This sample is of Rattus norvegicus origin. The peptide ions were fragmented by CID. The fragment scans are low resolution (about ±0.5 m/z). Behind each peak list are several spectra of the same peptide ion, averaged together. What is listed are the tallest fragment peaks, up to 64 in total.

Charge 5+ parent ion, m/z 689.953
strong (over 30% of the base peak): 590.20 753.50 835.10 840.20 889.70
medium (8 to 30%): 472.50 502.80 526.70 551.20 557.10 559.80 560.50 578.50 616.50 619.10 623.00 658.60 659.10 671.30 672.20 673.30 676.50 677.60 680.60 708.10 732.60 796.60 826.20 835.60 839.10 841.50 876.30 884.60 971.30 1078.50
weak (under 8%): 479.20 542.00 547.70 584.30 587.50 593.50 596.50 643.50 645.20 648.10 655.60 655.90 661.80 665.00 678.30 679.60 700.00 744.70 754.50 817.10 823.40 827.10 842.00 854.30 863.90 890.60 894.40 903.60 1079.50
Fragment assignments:
- y11²⁺, 659.10
- y12²⁺, 732.60
- y13²⁺, 796.60
- y14²⁺, 840.20
- y15²⁺, 889.70
- b10²⁺, 559.80
- b11²⁺, 616.50
- b13²⁺, 753.50
- b14²⁺, 835.10
- b15²⁺, 884.60
- b15³⁺, 590.20
- b14³⁺ or b5-H2O, 557.10
- y16²⁺ or b9, 971.30
Hits:
1. HPPENGKPNFLNC(cam)YVSQFHPPQIEIELLK (confidence 0.99)
Modified residues: carbamidomethylation on C13; Chemical formula: C158H237N41O44S; Monoisotopic mass: 3444.7289 Da; Matched intensity: 43%; Source protein: Beta-2-microglobulin (B2m, P07151)